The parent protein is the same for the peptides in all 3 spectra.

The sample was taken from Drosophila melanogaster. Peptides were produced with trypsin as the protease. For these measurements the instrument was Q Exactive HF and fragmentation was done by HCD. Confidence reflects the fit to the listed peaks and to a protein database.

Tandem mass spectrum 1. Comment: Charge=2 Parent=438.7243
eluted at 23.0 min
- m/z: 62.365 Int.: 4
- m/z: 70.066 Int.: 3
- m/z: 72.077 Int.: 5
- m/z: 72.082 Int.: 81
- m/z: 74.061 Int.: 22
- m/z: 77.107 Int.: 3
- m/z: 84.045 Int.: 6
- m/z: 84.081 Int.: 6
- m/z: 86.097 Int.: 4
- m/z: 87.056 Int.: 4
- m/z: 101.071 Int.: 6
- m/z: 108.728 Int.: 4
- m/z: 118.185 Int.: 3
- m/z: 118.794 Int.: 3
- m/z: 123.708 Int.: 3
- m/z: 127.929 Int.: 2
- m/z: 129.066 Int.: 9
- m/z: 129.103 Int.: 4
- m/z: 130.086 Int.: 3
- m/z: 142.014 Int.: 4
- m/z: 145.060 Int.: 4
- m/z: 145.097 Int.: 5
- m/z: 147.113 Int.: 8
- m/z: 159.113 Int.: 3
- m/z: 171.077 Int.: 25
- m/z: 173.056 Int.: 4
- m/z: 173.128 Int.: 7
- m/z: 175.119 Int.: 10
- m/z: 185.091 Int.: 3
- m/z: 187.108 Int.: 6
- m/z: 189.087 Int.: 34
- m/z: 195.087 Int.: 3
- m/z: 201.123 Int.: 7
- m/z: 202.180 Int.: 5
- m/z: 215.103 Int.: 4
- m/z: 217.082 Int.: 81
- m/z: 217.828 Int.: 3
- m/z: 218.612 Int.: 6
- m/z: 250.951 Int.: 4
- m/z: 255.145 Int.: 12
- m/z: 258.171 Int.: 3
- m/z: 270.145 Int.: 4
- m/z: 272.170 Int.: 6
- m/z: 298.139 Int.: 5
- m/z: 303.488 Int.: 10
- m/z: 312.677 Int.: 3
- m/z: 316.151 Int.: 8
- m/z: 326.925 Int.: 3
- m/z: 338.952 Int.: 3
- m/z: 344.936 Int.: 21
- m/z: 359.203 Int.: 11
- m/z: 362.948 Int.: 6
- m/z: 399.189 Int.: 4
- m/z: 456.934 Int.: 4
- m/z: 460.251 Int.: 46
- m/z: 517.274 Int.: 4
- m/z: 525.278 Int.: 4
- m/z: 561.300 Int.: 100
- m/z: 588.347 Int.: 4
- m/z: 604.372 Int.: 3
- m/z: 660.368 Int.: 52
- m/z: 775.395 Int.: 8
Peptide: TDVTTSPR
Estimated confidence: 99%
Peaks accounted for:
immonium P	70.066
immonium V	72.082
a1	74.061
int(VT-CO)	173.128
y1	175.119
int(SP)	185.091
int(DV-CO)	187.108
a2	189.087
int(VT)	201.123
int(DV)	215.103
b2	217.082
y2-NH3	255.145
y2	272.170
b3-H2O	298.139
b3	316.151
y3	359.203
b4-H2O	399.189
y4	460.251
y5	561.300
y6	660.368
y7	775.395

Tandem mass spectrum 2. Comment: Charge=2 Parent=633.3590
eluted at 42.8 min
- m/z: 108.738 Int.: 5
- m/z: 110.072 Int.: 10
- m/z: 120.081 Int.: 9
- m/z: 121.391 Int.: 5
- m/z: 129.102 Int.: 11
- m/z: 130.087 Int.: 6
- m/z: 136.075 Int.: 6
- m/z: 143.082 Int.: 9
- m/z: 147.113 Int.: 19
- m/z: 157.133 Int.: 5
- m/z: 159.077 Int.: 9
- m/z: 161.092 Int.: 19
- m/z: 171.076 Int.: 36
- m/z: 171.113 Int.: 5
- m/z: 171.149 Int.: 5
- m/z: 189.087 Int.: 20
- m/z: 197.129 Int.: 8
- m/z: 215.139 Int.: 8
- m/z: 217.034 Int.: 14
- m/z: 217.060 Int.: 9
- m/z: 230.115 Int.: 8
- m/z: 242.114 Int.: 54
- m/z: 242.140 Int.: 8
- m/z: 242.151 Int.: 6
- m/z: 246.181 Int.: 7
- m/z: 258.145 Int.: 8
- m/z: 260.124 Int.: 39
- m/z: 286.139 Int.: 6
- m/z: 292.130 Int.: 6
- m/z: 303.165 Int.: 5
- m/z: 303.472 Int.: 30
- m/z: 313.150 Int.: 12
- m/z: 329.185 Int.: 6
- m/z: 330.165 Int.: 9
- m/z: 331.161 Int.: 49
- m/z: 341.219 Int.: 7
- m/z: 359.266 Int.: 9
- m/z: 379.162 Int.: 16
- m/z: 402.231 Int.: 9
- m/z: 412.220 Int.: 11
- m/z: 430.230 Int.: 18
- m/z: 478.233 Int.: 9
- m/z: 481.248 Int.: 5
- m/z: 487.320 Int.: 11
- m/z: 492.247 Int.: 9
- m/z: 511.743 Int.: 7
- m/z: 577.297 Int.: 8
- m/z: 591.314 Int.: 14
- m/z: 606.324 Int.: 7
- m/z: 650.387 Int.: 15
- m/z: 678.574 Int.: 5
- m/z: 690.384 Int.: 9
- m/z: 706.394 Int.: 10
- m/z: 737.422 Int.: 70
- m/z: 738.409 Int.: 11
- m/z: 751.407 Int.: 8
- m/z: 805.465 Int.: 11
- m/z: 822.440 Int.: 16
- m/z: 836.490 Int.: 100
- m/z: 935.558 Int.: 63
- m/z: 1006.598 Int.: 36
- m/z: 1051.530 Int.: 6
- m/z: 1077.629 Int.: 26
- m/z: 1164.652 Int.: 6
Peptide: TSAAVVSYQLVK
Estimated confidence: 99%
Peaks accounted for:
y1-H2O	129.102
y1-NH3	130.087
immonium Y	136.075
int(AA)	143.082
y1	147.113
int(SA)	159.077
a2	161.092
b2-H2O	171.076
int(AV)	171.113
b2	189.087
int(SAA)	230.115
b3-H2O	242.114
int(QL)	242.151
y2	246.181
b3	260.124
int(YQ)	292.130
a4	303.165
b4-H2O	313.150
b4	331.161
int(QLV)	341.219
y3	359.266
int(SYQ)	379.162
b5-H2O	412.220
b5	430.230
int(VSYQ)	478.233
y4	487.320
int(SYQL)	492.247
y5	650.387
y6	737.422
y7	836.490
y8	935.558
y9	1006.598
y10	1077.629
y11	1164.652

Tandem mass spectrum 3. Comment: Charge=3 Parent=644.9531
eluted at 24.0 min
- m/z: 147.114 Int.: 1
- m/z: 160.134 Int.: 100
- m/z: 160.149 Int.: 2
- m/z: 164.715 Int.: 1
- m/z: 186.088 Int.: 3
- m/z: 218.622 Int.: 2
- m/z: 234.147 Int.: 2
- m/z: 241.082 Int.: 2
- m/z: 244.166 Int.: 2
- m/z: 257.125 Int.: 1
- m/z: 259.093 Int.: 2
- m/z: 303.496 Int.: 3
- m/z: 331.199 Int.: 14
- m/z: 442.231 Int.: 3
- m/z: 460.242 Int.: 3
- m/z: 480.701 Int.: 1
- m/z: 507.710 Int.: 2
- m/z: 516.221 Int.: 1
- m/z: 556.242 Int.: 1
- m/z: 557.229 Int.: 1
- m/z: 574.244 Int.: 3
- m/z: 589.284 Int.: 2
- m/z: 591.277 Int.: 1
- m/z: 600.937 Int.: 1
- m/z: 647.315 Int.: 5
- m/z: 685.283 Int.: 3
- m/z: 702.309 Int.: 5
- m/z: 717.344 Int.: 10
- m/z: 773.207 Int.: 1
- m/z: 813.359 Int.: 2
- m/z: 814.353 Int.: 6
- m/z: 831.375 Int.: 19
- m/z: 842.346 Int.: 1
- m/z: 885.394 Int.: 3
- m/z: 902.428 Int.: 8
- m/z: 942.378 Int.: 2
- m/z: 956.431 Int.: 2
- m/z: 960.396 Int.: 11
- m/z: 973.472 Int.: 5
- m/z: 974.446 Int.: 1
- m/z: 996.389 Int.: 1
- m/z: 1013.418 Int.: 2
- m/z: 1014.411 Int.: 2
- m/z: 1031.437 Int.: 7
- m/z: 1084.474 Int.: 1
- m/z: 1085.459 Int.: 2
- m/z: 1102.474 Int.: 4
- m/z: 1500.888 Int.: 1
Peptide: KDNSEQEEAANAGEEPSK
Estimated confidence: 99%
Peaks accounted for:
y1	147.114
int(AN)	186.088
y2	234.147
int(EE-H2O)	241.082
int(AAN)	257.125
int(EE)	259.093
y3	331.199
y4-H2O	442.231
y4	460.242
b8++	480.701
b9-NH3++	507.710
b9++	516.221
b5-H2O	556.242
b5-NH3	557.229
b5	574.244
y5	589.284
b6-NH3	685.283
b6	702.309
y7	717.344
y8-NH3	814.353
y9-NH3	885.394
y9	902.428
b8-H2O	942.378
y10-NH3	956.431
b8	960.396
y10	973.472
b9-H2O	1013.418
b9-NH3	1014.411
b9	1031.437
b10-H2O	1084.474
b10	1102.474

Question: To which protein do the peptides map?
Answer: Hypoxia up-regulated protein 1 (Grp170, O46067).

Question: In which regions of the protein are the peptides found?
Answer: TSAAVVSYQLVK (225-236), TDVTTSPR (283-290), KDNSEQEEAANAGEEPSK (578-595).

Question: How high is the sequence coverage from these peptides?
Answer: 4% coverage, from 38 of 923 residues.